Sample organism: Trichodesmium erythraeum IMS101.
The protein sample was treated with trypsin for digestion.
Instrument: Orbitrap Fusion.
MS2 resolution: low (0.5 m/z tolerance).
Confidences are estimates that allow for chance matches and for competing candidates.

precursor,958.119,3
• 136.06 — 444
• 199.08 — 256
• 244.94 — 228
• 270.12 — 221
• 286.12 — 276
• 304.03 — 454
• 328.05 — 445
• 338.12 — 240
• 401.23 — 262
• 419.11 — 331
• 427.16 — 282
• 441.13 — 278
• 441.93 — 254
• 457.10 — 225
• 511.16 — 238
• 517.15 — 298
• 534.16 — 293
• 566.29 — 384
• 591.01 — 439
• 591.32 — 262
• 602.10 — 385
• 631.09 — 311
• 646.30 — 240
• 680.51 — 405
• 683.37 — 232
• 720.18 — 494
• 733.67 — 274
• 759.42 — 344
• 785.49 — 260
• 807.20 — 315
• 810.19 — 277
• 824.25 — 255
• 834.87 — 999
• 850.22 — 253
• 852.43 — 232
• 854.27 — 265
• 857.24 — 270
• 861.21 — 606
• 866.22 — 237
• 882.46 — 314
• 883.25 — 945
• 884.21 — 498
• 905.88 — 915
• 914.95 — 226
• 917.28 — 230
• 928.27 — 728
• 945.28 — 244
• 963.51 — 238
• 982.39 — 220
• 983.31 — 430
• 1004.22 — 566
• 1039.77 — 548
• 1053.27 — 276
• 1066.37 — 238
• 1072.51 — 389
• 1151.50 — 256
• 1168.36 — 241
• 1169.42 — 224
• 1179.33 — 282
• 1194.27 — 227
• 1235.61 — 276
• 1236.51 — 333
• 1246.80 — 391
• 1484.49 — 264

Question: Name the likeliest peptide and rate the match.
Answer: VVEVLDSLGYTLVNSDDAVYEGDDER
How sure: 0.99

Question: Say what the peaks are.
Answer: 304.03 is y2, 419.11 is y3, 534.16 is y4, 591.01 is y5, 720.18 is y6, 883.25 is y7, 982.39 is y8, 1053.27 is y9, 1168.36 is y10, 1484.49 is y13, 1066.37 is y19^2+, 199.08 is b2, 328.05 is b3, 427.16 is b4, 286.12 is y2-18, 517.15 is y4-17, 866.22 is y7-17, 733.67 is y13-18^2+, 136.06 is imm(Y), 884.21 is y7 iso1, 1169.42 is y10 iso1

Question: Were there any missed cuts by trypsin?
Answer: The peptide contains none.

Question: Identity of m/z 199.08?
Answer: The peak at m/z 199.08 is b2: the first 2 residues (VV), charge 1+.